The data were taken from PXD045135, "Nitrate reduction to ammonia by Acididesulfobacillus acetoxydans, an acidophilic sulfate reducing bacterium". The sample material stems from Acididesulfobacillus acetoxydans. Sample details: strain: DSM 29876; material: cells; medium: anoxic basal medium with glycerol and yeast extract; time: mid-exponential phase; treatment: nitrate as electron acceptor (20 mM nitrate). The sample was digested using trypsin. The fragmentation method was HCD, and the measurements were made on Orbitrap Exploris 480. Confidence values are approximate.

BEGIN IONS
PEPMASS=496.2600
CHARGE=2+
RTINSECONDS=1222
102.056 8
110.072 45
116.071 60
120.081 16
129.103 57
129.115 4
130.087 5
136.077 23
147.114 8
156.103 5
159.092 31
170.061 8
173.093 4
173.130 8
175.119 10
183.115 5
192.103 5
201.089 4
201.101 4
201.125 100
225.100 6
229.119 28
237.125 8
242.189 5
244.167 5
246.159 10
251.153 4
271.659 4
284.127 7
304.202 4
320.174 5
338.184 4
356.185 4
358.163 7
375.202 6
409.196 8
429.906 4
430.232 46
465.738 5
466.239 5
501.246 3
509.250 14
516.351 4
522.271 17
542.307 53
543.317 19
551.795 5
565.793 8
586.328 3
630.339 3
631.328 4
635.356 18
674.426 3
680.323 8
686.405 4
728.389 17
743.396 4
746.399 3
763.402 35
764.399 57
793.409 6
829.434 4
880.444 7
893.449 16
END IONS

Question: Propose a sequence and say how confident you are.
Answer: DIGYLPGEK, confident

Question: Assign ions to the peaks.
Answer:
| m/z | ion |
|---|---|
| 147.114 | y1+ |
| 430.232 | y4+ |
| 543.317 | y5+ |
| 763.402 | y7+ |
| 229.119 | b2+ |
| 129.103 | y1-H2O+ |
| 130.087 | y1-NH3+ |
| 201.125 | a2+ |
| 284.127 | internal PGE |
| 102.056 | Imm-E |
| 136.077 | Imm-Y |